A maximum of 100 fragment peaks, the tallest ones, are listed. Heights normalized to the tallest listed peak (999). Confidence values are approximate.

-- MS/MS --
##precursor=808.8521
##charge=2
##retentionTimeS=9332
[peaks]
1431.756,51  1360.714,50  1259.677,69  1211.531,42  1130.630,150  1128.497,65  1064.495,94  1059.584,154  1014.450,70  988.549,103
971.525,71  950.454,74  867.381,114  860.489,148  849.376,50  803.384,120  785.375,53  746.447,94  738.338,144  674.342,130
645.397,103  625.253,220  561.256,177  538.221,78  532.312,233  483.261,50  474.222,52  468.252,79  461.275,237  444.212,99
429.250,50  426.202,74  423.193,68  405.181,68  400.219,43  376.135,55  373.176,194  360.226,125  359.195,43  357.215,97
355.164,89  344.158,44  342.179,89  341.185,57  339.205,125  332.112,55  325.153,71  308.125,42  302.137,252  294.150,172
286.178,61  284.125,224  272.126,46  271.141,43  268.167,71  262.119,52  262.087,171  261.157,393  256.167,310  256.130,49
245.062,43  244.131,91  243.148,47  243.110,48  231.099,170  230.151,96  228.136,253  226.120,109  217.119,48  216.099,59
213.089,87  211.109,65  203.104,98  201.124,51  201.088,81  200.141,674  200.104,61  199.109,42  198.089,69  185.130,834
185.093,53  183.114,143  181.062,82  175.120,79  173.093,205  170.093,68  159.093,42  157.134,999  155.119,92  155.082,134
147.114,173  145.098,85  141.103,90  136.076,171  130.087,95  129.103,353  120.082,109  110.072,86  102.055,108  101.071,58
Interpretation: NLNM[Oxidation]NFELSDEM[Oxidation]K, probability 99%
Modified residues: oxidation on M4 and oxidation on M12 | Calculated mass: 1615.6858 Da | Precursor mass error: +2.4 ppm | Matched intensity: 31% | Order not shown by the fragments: N1-L2
Peak identities:
102.055 imm(E)
120.082 imm(F)
129.103 y1-H2O
130.087 y1-NH3
147.114 y1
200.141 a2
211.109 b2-NH3
228.136 b2
230.151 y2-CH4SO
294.150 y2
325.153 b3-NH3
332.112 internal-SDE
342.179 b3
359.195 y3-CH4SO
405.181 y3-H2O
423.193 y3
474.222 y4-CH4SO
538.221 y4
561.256 y5-CH4SO
625.253 y5
674.342 y6-CH4SO
738.338 y6
803.384 y7-CH4SO
849.376 y7-H2O
867.381 y7
950.454 y8-CH4SO
1014.450 y8
1064.495 y9-CH4SO
1128.497 y9
1211.531 y10-CH4SO

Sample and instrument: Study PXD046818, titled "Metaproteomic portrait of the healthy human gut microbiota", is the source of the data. Experimental condition: organism: human gut metagenome; material: feces; clinical group: healthy. Digestion of the proteins employed trypsin. Fragmentation was carried out by HCD, with orbitrap as the instrument.